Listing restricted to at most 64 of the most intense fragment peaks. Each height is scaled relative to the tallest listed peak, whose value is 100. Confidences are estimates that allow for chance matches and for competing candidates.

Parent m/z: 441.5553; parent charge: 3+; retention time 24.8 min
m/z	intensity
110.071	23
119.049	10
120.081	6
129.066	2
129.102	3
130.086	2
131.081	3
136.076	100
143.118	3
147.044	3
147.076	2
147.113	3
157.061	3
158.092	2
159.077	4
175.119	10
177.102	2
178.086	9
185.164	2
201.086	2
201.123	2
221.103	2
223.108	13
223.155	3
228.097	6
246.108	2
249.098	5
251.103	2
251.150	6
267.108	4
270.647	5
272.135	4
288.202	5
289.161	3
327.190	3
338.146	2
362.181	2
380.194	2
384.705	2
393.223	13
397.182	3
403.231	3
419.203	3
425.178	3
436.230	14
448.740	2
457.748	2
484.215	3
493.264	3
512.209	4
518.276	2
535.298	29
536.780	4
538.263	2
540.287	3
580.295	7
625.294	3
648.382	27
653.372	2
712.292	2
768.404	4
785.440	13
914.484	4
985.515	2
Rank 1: YSSAEHLVFNR
Estimated confidence: 99%
PTMs: none
Molecular formula: C59H87N17O18
Precursor error: +1.9 ppm
Intensity explained: 78%
Bond coverage: 10 of 10
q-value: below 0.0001
Stretches of unproven order: none
Explained peaks:
y1: 175.12
y2: 289.16
y3: 436.23
y4: 535.30
y5: 648.38
y6: 785.44
y6++: 393.22
y7: 914.48
y7++: 457.75
y8: 985.52
y8++: 493.26
y9++: 536.78
y10++: 580.30
b2: 251.10
y1-NH3: 158.09
y2-NH3: 272.14
y3-NH3: 419.20
y4-NH3: 518.28
y7-H2O++: 448.74
a2: 223.11
int(SA-CO): 131.08
int(SA): 159.08
int(AE): 201.09
int(HL-CO): 223.16
int(SSA-H2O): 228.10
int(SSA): 246.11
int(EH-H2O): 249.10
int(HL): 251.15
int(EH): 267.11
int(AEH): 338.15
int(EHL-H2O): 362.18
int(EHL): 380.19
int(SAEH): 425.18
immonium H: 110.07
immonium F: 120.08
immonium Y: 136.08

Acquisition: Proteins were proteolysed with trypsin. Which instrument and fragmentation? Q Exactive and HCD.